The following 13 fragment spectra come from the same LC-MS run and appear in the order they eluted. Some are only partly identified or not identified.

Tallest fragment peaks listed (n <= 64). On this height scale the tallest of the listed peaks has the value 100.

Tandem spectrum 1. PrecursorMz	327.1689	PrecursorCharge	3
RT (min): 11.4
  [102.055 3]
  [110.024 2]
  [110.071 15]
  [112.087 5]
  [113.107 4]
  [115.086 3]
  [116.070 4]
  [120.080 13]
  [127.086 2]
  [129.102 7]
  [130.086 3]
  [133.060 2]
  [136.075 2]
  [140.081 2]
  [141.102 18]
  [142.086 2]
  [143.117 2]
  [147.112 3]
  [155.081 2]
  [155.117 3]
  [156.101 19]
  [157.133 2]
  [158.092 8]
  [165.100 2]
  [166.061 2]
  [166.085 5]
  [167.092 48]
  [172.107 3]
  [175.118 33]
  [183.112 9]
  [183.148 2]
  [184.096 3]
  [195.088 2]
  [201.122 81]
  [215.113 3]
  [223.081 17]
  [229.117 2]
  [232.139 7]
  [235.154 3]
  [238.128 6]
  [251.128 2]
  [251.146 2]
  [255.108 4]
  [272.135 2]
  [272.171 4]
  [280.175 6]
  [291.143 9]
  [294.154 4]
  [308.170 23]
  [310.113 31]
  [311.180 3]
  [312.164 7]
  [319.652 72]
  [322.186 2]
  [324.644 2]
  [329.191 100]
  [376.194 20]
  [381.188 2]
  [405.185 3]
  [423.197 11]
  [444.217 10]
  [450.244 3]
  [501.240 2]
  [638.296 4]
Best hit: DIIH[Carbamidomethyl]DPGR (75%)
Peak labels: 110.071 = immonium H; 112.087 = immonium R-NH3; 127.086 = int PG-CO; 155.081 = int PG; 158.092 = y1-NH3; 165.100 = y3(2+); 175.118 = y1; 201.122 = a2; 215.113 = y2-NH3; 229.117 = b2; 232.139 = y2; 280.175 = int IH[Carbamidomethyl]-CO; 308.170 = int IH[Carbamidomethyl]; 310.113 = int H[Carbamidomethyl]D; 311.180 = y3-H2O; 312.164 = y3-NH3; 319.652 = y5(2+); 329.191 = y3; 376.194 = y6(2+); 423.197 = int IH[Carbamidomethyl]D; 444.217 = y4; 638.296 = y5

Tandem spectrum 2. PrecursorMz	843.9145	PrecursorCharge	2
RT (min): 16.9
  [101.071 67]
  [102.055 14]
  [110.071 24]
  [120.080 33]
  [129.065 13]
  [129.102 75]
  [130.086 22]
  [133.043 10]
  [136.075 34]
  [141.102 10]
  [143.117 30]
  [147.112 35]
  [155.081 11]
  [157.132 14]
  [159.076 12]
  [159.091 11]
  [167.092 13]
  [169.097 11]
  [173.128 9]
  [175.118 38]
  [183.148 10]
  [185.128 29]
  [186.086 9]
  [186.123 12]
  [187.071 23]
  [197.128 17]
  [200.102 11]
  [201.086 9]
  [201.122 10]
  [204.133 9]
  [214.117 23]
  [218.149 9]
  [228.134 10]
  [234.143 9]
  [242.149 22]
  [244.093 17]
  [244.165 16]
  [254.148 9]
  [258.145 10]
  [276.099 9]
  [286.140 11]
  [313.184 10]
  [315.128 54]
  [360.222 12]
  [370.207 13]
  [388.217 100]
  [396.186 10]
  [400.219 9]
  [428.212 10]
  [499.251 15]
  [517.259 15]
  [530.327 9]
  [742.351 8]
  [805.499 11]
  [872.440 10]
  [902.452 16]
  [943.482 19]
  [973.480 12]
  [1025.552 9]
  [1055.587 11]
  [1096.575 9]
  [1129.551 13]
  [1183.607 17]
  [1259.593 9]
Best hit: ADQIQWANQIEPGSK via the M+2 peak (90%)
Matched intensity: 46%
Peak labels: 101.071 = immonium Q; 102.055 = immonium E; 129.102 = y1-H2O; 130.086 = y1-NH3; 147.112 = y1; 159.076 = a2; 159.091 = immonium W; 187.071 = b2; 234.143 = y2; 315.128 = b3; 370.207 = y4-H2O; 388.217 = y4; 400.219 = a4; 428.212 = b4; 499.251 = y5-H2O; 517.259 = y5; 742.351 = b6; 872.440 = y8; 943.482 = y9; 1129.551 = y10

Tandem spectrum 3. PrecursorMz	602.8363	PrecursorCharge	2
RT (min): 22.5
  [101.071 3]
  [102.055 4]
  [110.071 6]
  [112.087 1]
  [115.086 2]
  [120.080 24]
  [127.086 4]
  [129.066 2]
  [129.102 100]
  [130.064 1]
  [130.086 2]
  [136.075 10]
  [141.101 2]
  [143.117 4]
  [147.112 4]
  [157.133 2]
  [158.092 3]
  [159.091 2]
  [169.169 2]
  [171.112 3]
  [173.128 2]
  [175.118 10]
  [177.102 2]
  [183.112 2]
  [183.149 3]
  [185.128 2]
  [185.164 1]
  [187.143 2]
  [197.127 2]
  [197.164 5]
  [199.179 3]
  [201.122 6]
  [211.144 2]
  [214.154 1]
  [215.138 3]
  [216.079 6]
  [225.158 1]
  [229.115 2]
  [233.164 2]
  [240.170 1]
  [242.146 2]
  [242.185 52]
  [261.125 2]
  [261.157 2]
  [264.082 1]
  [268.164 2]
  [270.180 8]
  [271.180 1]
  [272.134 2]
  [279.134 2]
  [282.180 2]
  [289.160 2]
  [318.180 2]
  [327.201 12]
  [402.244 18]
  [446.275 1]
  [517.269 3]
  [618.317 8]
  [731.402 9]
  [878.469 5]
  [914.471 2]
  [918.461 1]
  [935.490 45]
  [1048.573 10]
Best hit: [Carbamidomethyl]-VLGFITDLGGR (85%)
Matched intensity: 79%; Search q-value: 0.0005
Peak labels: 112.087 = immonium R-NH3; 120.080 = immonium F; 129.102 = a1; 143.117 = int LG-CO; 158.092 = y1-NH3; 171.112 = int LG; 175.118 = y1; 187.143 = int IT-CO; 197.127 = int IT-H2O; 201.122 = int DL-CO; 215.138 = int IT; 229.115 = int DL; 233.164 = int FI-CO; 242.185 = a2; 261.157 = int FI; 270.180 = b2; 272.134 = y3-NH3; 289.160 = y3; 318.180 = int LGF; 327.201 = b3; 402.244 = y4; 517.269 = y5; 618.317 = y6; 731.402 = y7; 878.469 = y8; 918.461 = y9-NH3; 935.490 = y9; 1048.573 = y10

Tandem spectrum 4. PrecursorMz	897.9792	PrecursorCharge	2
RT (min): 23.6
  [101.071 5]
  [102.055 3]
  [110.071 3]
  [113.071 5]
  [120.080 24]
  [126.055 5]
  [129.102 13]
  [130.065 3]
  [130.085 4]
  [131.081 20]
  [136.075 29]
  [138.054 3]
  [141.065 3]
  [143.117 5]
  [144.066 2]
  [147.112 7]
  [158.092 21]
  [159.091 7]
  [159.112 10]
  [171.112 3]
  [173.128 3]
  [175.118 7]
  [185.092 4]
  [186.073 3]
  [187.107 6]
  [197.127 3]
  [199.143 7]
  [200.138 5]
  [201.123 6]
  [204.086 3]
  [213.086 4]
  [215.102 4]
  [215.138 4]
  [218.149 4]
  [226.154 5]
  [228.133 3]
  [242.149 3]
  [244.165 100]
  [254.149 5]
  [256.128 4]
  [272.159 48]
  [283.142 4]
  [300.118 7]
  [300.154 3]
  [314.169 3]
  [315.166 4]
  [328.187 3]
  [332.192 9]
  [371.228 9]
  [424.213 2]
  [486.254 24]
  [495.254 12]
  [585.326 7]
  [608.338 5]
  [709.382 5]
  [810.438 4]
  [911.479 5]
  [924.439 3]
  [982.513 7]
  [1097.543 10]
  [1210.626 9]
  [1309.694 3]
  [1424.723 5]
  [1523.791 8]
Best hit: [Carbamidomethyl]-TIVDVLDATTTLYNAK (70%)
Peak labels: 129.102 = y1-H2O; 130.085 = y1-NH3; 131.081 = a1; 136.075 = immonium Y; 147.112 = y1; 187.107 = int VD-CO; 197.127 = int TL-H2O; 200.138 = y2-H2O; 201.123 = y2-NH3; 215.102 = int VD; 215.138 = int TL; 218.149 = y2; 244.165 = a2; 254.149 = b2-H2O; 272.159 = b2; 300.154 = int LDA; 314.169 = int VDV; 315.166 = y3-NH3; 328.187 = int IVD; 332.192 = y3; 371.228 = b3; 486.254 = b4; 495.254 = y4; 585.326 = b5; 608.338 = y5; 709.382 = y6; 810.438 = y7; 911.479 = y8; 982.513 = y9; 1097.543 = y10; 1210.626 = y11; 1309.694 = y12; 1424.723 = y13; 1523.791 = y14

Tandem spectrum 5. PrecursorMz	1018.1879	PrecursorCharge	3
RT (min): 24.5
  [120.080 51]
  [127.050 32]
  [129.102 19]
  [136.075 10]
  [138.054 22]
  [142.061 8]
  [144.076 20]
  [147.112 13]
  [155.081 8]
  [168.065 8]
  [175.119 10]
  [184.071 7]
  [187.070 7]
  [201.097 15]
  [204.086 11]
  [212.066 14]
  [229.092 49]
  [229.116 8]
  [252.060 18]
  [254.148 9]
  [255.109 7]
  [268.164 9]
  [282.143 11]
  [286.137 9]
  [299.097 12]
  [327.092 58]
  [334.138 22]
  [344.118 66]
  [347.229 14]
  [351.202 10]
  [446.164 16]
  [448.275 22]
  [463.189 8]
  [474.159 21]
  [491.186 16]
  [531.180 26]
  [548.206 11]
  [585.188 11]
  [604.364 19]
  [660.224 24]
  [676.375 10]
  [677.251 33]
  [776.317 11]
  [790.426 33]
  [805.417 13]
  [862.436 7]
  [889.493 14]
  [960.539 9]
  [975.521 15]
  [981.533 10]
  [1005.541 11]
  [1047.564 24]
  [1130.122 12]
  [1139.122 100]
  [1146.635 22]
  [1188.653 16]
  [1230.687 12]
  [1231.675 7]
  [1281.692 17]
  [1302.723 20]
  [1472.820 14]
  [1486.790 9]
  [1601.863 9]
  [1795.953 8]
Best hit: [Carbamidomethyl]-NGDFGEVPGITLGHEGIGVVSAVGEGVTSLK (60%)
Peak labels: 120.080 = immonium F; 129.102 = y1-H2O; 144.076 = a1; 147.112 = y1; 155.081 = int PG; 187.070 = int GE; 201.097 = a2; 212.066 = b2-NH3; 229.092 = b2; 229.116 = int EV; 254.148 = int VPG; 268.164 = int PGI; 286.137 = int GEV; 327.092 = b3-NH3; 334.138 = int FGE; 344.118 = b3; 347.229 = y3; 448.275 = y4; 463.189 = a4; 474.159 = b4-NH3; 491.186 = b4; 531.180 = b5-NH3; 548.206 = b5; 604.364 = y6; 660.224 = b6-NH3; 677.251 = b6; 776.317 = b7; 790.426 = y8; 889.493 = y9; 960.539 = y10; 1005.541 = y21(2+); 1047.564 = y11; 1130.122 = y24-H2O(2+); 1139.122 = y24(2+); 1146.635 = y12; 1188.653 = y25(2+); 1281.692 = y27(2+); 1302.723 = y14; 1472.820 = y16; 1601.863 = y17; 1795.953 = y19

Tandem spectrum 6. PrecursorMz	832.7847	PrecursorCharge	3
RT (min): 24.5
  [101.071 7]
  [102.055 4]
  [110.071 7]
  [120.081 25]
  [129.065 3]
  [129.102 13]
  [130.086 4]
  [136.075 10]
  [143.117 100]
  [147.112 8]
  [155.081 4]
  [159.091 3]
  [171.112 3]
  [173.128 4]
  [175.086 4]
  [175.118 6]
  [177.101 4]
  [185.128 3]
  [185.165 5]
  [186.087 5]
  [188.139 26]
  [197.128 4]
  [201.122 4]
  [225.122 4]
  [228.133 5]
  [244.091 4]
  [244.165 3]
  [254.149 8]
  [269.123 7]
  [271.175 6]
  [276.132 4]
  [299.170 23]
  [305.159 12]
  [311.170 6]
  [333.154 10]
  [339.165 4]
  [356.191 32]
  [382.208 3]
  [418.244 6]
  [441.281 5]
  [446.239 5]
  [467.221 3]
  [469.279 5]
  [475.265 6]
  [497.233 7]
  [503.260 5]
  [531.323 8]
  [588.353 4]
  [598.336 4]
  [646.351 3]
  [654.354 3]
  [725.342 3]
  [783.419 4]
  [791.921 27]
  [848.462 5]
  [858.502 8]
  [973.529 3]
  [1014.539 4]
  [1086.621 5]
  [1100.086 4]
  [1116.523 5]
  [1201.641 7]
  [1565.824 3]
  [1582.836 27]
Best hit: [Carbamidomethyl]-IQGIGAGFIPGNLDLDLVDRVEK (90%)
Matched intensity: 71%; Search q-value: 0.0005
Peak labels: 101.071 = immonium Q; 102.055 = immonium E; 120.081 = immonium F; 129.065 = int GA; 129.102 = y1-H2O; 130.086 = y1-NH3; 143.117 = a1; 147.112 = y1; 155.081 = int PG; 171.112 = b1; 186.087 = int QG; 228.133 = int NL; 269.123 = int PGN; 271.175 = a2; 276.132 = int AGF; 299.170 = b2; 333.154 = int GAGF; 339.165 = b3-NH3; 356.191 = b3; 382.208 = int IPGN; 441.281 = a4; 469.279 = b4; 497.233 = int PGNLD; 531.323 = y4; 646.351 = y5; 654.354 = b7; 783.419 = b8-H2O; 791.921 = y14(2+); 848.462 = y15(2+); 858.502 = y7; 973.529 = y8; 1014.539 = y19(2+); 1086.621 = y9; 1201.641 = y10; 1565.824 = y14-NH3; 1582.836 = y14

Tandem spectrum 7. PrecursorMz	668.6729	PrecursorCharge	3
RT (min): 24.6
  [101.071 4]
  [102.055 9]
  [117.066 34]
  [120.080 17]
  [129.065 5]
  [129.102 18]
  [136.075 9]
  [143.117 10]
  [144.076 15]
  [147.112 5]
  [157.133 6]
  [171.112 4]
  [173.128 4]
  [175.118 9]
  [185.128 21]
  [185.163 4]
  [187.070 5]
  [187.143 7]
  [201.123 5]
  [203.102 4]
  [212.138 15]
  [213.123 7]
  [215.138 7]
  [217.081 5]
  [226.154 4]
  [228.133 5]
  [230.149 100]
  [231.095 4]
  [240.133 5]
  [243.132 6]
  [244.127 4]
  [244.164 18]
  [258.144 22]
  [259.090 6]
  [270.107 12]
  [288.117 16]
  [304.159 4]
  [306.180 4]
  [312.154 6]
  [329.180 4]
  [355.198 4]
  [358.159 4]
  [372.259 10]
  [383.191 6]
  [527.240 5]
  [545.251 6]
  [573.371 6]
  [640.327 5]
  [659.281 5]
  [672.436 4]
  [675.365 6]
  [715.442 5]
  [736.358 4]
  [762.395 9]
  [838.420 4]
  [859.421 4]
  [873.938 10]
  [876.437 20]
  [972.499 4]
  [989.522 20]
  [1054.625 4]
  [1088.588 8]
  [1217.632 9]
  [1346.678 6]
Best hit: [Carbamidomethyl]-SLADTLEEVLNSSTDKPK (70%)
Peak labels: 102.055 = immonium E; 117.066 = a1; 129.102 = y1-H2O; 147.112 = y1; 157.133 = int LA-CO; 185.128 = int LA; 187.070 = int AD; 187.143 = int TL-CO; 215.138 = int TL; 217.081 = int DT; 226.154 = y2-H2O; 228.133 = int LN; 230.149 = a2; 231.095 = int EE-CO; 240.133 = b2-H2O; 243.132 = int LE; 244.127 = int DK; 244.164 = y2; 258.144 = b2; 259.090 = int EE; 270.107 = int ADT-H2O; 288.117 = int ADT; 329.180 = b3; 358.159 = int EEV; 372.259 = y3; 527.240 = b5-H2O; 545.251 = b5; 640.327 = b6-H2O; 675.365 = y6; 762.395 = y7; 838.420 = y15(2+); 873.938 = y16(2+); 876.437 = y8; 972.499 = y9-NH3; 989.522 = y9; 1088.588 = y10; 1217.632 = y11; 1346.678 = y12

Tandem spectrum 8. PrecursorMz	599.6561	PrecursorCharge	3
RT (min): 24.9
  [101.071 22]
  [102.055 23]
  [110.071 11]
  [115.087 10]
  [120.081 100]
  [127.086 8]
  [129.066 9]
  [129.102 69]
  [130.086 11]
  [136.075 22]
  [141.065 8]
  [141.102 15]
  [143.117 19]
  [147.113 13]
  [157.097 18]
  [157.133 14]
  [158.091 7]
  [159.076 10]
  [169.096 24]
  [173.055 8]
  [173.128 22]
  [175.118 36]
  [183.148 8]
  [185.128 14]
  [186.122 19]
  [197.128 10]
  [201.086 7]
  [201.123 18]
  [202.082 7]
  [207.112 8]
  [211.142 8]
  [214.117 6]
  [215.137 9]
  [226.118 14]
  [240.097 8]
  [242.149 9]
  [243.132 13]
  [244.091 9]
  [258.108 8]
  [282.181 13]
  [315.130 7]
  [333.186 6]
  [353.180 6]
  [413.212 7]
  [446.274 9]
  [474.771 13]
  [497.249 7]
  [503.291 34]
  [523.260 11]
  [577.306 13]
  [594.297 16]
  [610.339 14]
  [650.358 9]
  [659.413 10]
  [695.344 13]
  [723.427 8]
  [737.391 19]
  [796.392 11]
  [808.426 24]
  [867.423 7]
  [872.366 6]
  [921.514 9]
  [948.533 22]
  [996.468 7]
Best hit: LPALFC[Carbamidomethyl]FPQILQH[Carbamidomethyl]R (75%)
Peak labels: 101.071 = immonium Q; 110.071 = immonium H; 120.081 = immonium F; 158.091 = y1-NH3; 175.118 = y1; 183.148 = a2; 211.142 = b2; 282.181 = b3; 474.771 = y7(2+); 610.339 = y4; 723.427 = y5; 948.533 = y7

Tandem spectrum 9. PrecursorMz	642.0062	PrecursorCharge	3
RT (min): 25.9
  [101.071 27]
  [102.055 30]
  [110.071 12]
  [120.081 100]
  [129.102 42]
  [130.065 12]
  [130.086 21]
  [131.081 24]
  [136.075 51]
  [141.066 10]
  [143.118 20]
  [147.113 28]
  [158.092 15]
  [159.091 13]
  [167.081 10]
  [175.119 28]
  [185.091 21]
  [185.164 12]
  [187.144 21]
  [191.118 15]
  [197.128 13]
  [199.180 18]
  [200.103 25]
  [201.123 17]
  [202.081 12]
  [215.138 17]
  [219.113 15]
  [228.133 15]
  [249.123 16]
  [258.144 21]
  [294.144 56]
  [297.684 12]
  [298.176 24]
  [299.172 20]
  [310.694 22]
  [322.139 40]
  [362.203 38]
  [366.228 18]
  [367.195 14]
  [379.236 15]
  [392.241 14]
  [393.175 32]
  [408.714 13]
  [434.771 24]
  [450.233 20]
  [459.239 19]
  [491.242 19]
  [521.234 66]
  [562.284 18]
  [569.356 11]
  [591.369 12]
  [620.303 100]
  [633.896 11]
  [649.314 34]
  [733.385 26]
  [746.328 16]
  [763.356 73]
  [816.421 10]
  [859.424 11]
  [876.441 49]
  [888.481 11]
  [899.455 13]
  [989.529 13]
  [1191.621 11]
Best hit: [Carbamidomethyl]-TYAQVITTLINSAESQK (70%)
Peak labels: 101.071 = immonium Q; 102.055 = immonium E; 129.102 = y1-H2O; 130.086 = y1-NH3; 131.081 = a1; 136.075 = immonium Y; 147.113 = y1; 187.144 = int IT-CO; 197.128 = int IT-H2O; 200.103 = int AQ; 202.081 = int NS; 215.138 = int IT; 228.133 = int QV; 258.144 = y2-NH3; 294.144 = a2; 299.172 = int AQV; 322.139 = b2; 362.203 = y3; 393.175 = b3; 491.242 = y4; 521.234 = b4; 562.284 = y5; 620.303 = b5; 649.314 = y6; 733.385 = b6; 746.328 = y7-NH3; 763.356 = y7; 816.421 = b7-H2O; 876.441 = y8; 989.529 = y9; 1191.621 = y11

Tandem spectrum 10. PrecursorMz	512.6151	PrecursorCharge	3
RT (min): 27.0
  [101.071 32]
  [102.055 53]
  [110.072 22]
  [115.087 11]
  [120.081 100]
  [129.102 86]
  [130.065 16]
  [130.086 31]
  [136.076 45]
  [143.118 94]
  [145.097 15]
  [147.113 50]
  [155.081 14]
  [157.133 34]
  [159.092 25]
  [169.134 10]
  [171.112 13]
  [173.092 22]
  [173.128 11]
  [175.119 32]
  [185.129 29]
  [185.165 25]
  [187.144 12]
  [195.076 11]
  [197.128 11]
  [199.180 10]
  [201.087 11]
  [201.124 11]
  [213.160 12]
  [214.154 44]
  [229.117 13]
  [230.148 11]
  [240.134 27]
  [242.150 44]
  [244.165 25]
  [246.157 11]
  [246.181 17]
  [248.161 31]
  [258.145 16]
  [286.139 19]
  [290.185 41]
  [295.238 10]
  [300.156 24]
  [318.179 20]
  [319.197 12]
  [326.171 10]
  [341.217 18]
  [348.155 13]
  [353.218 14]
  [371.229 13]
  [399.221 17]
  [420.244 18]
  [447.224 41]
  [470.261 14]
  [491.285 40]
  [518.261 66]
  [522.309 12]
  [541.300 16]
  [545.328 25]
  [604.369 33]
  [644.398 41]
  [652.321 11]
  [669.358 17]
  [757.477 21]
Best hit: [Carbamidomethyl]-IFEALETALATATK (90%)
Matched intensity: 46%; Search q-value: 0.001
Peak labels: 102.055 = immonium E; 120.081 = immonium F; 129.102 = y1-H2O; 130.086 = y1-NH3; 143.118 = a1; 147.113 = y1; 171.112 = b1; 230.148 = y2-H2O; 248.161 = y2; 290.185 = a2; 318.179 = b2; 319.197 = y3; 348.155 = int FEA; 420.244 = y4; 447.224 = b3; 491.285 = y5; 518.261 = b4; 604.369 = y6

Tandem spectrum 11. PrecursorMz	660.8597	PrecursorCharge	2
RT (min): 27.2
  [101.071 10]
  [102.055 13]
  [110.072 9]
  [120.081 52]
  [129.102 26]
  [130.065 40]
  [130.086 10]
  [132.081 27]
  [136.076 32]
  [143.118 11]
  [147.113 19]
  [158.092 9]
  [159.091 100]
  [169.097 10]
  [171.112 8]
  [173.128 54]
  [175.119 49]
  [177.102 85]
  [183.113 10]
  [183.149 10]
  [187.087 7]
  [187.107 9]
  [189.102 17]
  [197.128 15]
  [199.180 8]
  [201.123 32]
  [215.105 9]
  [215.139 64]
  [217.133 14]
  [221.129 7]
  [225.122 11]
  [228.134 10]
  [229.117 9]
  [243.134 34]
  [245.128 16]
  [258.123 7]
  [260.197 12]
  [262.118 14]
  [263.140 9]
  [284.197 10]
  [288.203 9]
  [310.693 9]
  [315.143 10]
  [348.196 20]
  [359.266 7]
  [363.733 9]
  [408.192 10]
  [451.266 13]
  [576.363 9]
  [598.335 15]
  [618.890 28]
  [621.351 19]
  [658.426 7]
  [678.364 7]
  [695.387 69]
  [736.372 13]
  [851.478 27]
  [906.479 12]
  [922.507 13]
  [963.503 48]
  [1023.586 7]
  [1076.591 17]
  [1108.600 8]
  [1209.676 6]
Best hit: ELIGGLDFWLR via the M+2 peak (99%)
Matched intensity: 36%
Peak labels: 102.055 = a1; 120.081 = immonium F; 158.092 = y1-NH3; 159.091 = immonium W; 175.119 = y1; 215.139 = a2; 225.122 = b2-H2O; 228.134 = int IGG; 243.134 = b2; 284.197 = int LIG; 288.203 = y2; 621.351 = y4; 736.372 = y5; 906.479 = y7; 963.503 = y8; 1076.591 = y9

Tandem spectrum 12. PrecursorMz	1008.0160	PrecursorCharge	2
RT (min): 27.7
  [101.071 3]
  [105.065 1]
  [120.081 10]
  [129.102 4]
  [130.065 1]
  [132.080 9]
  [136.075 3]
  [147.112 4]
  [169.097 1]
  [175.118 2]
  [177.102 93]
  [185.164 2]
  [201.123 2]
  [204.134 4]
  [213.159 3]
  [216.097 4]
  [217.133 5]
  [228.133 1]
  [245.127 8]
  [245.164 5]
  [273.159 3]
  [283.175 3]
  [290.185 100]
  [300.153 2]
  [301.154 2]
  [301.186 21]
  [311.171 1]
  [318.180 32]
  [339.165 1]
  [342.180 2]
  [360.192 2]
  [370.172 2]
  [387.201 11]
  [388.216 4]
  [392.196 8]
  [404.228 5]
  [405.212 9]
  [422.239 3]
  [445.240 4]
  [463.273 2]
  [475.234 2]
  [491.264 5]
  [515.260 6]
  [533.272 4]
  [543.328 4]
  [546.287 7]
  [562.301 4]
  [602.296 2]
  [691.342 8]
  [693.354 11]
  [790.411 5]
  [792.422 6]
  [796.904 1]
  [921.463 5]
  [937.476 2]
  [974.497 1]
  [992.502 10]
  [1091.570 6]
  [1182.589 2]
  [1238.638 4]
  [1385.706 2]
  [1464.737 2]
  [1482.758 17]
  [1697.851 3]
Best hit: [Carbamidomethyl]-FLSQPFFVAEVFTGSPGK (70%)
Peak labels: 101.071 = immonium Q; 120.081 = immonium F; 129.102 = y1-H2O; 147.112 = y1; 177.102 = a1; 201.123 = int LS; 204.134 = y2; 216.097 = int SQ; 217.133 = int PF-CO; 245.127 = int PF; 283.175 = y3-H2O; 290.185 = a2; 300.153 = int VAE; 301.186 = y3; 318.180 = b2; 387.201 = b3-H2O; 388.216 = y4; 392.196 = int PFF; 405.212 = b3; 445.240 = y5; 491.264 = int PFFV; 515.260 = b4-H2O; 533.272 = b4; 546.287 = y6; 562.301 = int PFFVA; 691.342 = int PFFVAE; 693.354 = y7; 792.422 = y8; 796.904 = y15-H2O(2+); 921.463 = y9; 974.497 = y10-H2O; 992.502 = y10; 1091.570 = y11; 1238.638 = y12; 1385.706 = y13; 1464.737 = y14-H2O; 1482.758 = y14; 1697.851 = y16

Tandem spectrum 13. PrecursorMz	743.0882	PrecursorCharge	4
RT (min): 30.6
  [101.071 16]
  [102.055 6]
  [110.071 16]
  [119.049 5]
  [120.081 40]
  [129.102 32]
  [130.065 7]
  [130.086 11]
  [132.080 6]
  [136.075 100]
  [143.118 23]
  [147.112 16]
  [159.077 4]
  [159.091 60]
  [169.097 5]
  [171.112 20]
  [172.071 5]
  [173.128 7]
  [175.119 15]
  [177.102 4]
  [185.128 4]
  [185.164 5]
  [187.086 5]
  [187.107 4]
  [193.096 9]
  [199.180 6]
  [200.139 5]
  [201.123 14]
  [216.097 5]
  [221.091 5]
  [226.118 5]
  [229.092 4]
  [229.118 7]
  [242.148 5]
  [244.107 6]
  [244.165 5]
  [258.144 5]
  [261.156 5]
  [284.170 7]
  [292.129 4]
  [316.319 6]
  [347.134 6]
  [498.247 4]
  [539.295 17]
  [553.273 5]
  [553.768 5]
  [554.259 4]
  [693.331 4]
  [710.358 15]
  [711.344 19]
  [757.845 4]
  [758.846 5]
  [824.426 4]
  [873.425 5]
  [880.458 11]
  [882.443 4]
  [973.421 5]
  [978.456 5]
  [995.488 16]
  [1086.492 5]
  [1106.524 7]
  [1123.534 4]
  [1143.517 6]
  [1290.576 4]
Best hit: LGWSQYHDTGFYGNGYQNGIGN[Deamidated]GPTHK (55%); else LGWSQYHDTGFYGNGYQN[Deamidated]GIGNGPTHK (35%)
The site of the modification is ambiguous.
Peak labels for the first candidate: 101.071 = immonium Q; 110.071 = immonium H; 120.081 = immonium F; 129.102 = y1-H2O; 130.086 = y1-NH3; 136.075 = immonium Y; 143.118 = a2; 147.112 = y1; 159.077 = int TG; 159.091 = immonium W; 171.112 = b2; 172.071 = int GN; 193.096 = int YG-CO; 216.097 = int SQ; 221.091 = int YG; 229.092 = int GNG; 244.107 = int GW; 284.170 = y2; 292.129 = int QY; 498.247 = y10(2+); 539.295 = y5; 553.273 = y11-H2O(2+); 553.768 = y11-NH3(2+); 693.331 = y7-H2O; 711.344 = y7; 757.845 = y15(2+); 824.426 = y8; 978.456 = y10-NH3; 995.488 = y10; 1106.524 = y11-NH3; 1123.534 = y11

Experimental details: Digestion enzyme: trypsin. The peptide ions were fragmented by HCD; the mass spectrometer was Q Exactive HF.